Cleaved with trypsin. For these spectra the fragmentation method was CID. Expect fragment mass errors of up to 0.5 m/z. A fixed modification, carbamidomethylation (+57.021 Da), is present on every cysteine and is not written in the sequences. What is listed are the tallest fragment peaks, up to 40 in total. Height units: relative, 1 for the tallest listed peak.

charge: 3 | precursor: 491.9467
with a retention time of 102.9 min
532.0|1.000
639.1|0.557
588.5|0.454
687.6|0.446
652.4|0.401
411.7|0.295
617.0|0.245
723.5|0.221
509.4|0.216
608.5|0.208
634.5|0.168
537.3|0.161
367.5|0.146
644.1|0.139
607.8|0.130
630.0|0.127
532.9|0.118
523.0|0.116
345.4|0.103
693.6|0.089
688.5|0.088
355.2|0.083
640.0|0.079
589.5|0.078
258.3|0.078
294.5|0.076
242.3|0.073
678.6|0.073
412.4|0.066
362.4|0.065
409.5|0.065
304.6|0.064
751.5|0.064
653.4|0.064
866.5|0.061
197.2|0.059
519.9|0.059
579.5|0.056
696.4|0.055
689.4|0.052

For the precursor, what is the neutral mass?
Computed: 1472.818 Da. Method: (m/z − 1.00728) × 3.

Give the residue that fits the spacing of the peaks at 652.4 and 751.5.
It works out to 99.1, which fits valine (V) (residue mass 99.1).

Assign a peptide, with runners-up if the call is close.
KIPGLVDVDTNFR [90%]

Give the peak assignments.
{"242.3": "b2", "362.4": "b7++", "367.5": "y6-H2O++", "411.7": "b8++", "509.4": "b5", "519.9": "b10++", "537.3": "y4", "607.8": "y11-H2O++", "608.5": "b6", "617.0": "y11++", "652.4": "y5", "653.4": "y5 isotope", "723.5": "b7", "751.5": "y6", "866.5": "y7"}